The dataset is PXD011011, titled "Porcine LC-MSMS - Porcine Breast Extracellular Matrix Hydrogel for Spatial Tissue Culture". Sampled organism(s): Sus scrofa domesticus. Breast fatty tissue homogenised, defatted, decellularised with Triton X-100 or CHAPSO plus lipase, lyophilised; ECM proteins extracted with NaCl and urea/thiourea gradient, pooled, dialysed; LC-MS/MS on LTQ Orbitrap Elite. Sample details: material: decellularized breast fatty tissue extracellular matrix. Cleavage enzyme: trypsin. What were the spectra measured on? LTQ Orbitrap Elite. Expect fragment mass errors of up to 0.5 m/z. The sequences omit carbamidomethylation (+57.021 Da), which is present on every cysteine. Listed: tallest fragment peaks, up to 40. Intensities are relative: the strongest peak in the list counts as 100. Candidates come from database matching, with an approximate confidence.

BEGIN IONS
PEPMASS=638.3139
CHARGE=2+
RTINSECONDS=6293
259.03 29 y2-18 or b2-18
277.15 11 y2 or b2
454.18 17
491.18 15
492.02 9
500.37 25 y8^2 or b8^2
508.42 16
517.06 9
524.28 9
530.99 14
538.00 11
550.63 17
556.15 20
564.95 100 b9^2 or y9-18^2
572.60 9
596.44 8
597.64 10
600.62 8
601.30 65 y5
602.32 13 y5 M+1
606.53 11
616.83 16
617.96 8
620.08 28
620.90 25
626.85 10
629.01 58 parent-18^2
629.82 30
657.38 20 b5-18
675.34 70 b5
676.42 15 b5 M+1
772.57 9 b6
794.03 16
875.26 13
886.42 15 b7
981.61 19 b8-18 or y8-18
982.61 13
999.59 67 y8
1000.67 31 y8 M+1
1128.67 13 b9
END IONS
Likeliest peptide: EFRELPNIEE (probable, 95%) or ERFELPNIEE (unlikely, 5%)
Modifications: none
Formula: C56H86N14O20
Error: -0.8 ppm
Intensity explained: 62%
Cleavages seen: 5 of 9
Observed mass: 1274.613 Da
Peptide ends: one end was not made by the enzyme
Order not fixed by the main ion series: E1-F2, R3-L5, I8-E9